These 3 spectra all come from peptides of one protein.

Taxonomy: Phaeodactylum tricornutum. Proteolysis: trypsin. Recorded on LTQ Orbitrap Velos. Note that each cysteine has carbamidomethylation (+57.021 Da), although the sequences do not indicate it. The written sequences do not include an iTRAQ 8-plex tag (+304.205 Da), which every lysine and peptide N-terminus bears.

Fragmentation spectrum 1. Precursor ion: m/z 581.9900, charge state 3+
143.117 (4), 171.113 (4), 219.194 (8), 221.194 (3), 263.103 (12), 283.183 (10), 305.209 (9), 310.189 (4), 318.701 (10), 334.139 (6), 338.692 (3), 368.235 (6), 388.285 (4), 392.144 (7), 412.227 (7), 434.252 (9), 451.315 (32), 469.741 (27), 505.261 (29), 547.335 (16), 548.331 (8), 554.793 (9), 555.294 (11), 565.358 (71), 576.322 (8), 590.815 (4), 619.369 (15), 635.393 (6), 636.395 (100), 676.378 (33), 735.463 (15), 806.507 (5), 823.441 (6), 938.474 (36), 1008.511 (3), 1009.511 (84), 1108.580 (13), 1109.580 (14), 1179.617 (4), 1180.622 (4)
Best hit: EIEFDAVANK (prob. 90%)
Labelled peaks:
143.117 4 AV-CO internal
171.113 4 AV internal
219.194 8 ?
221.194 3 ?
263.103 12 FD internal
283.183 10 y2²⁺
305.209 9 whole tag
310.189 4 y3-NH3²⁺
318.701 10 y3²⁺
334.139 6 FDA internal
338.692 3 ?
368.235 6 y4²⁺
388.285 4 ?
392.144 7 EFD internal
412.227 7 ?
434.252 9 b1
451.315 32 y1
469.741 27 ?
505.261 29 ?
547.335 16 b2
548.331 8 y2-NH3
554.793 9 ?
555.294 11 ?
565.358 71 y2
576.322 8 precursor-NH3³⁺
590.815 4 y8-NH3²⁺
619.369 15 y3-NH3
635.393 6 ?
636.395 100 y3
676.378 33 b3
735.463 15 y4
806.507 5 y5
823.441 6 b4
938.474 36 b5
1008.511 3 ?
1009.511 84 b6
1108.580 13 b7
1109.580 14 b7+i
1179.617 4 b8
1180.622 4 y8-NH3

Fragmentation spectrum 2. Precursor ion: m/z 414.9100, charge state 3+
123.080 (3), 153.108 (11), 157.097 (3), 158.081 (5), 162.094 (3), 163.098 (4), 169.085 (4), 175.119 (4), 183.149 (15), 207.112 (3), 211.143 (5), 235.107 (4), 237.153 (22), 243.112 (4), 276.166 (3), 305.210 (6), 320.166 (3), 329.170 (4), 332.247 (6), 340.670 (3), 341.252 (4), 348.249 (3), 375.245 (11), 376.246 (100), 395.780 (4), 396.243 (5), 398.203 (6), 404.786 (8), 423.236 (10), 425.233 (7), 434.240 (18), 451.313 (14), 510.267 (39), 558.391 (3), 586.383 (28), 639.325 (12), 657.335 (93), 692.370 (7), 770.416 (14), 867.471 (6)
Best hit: APIFSFTR (prob. 99%)
Labelled peaks:
123.080 3 ?
153.108 11 ?
157.097 3 ?
158.081 5 ?
162.094 3 ?
163.098 4 ?
169.085 4 ?
175.119 4 y1
183.149 15 PI-CO internal
207.112 3 FS-CO internal
211.143 5 PI internal
235.107 4 FS internal
237.153 22 ?
243.112 4 ?
276.166 3 y2
305.210 6 whole tag
320.166 3 y5-H2O²⁺
329.170 4 y5²⁺
332.247 6 ?
340.670 3 ?
341.252 4 ?
348.249 3 a1
375.245 11 ?
376.246 100 b1
395.780 4 ?
396.243 5 ?
398.203 6 ?
404.786 8 ?
423.236 10 y3
425.233 7 y7-H2O²⁺
434.240 18 y7²⁺
451.313 14 ?
510.267 39 y4
558.391 3 a3
586.383 28 b3
639.325 12 y5-H2O
657.335 93 y5
692.370 7 ?
770.416 14 y6
867.471 6 y7

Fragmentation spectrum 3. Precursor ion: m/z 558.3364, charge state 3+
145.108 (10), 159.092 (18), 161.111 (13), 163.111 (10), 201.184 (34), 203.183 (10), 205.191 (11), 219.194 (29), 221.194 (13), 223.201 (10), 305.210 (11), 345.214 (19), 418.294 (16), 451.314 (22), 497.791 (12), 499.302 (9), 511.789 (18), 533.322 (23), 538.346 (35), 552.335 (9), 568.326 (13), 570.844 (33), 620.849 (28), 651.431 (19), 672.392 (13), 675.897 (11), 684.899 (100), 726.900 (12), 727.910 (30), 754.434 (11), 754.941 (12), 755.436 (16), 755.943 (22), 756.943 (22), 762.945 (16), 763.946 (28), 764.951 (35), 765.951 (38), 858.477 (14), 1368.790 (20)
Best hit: IDRWFLSK (prob. 99%)
Labelled peaks:
145.108 10 ?
159.092 18 imm. W
161.111 13 ?
163.111 10 ?
201.184 34 ?
203.183 10 ?
205.191 11 ?
219.194 29 ?
221.194 13 ?
223.201 10 ?
305.210 11 whole tag
345.214 19 b3²⁺
418.294 16 b1
451.314 22 y1
497.791 12 ?
499.302 9 ?
511.789 18 b5²⁺
533.322 23 b2
538.346 35 y2
552.335 9 precursor-H2O³⁺
568.326 13 b6²⁺
570.844 33 y6²⁺
620.849 28 ?
651.431 19 y3
672.392 13 b3-NH3
675.897 11 ?
684.899 100 ?
726.900 12 ?
727.910 30 ?
754.434 11 ?
754.941 12 ?
755.436 16 ?
755.943 22 ?
756.943 22 ?
762.945 16 ?
763.946 28 ?
764.951 35 ?
765.951 38 ?
858.477 14 b4-NH3
1368.790 20 ?

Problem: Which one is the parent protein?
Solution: Carbamoyl-phosphate synthase (glutamine-hydrolyzing) (PTTT1_LOCUS19455, A0A8J9TBH4).

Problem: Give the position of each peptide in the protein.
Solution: IDRWFLSK (699-706), EIEFDAVANK (1058-1067), APIFSFTR (1188-1195).

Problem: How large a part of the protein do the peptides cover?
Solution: Out of 1374 residues, 26; that is 2%.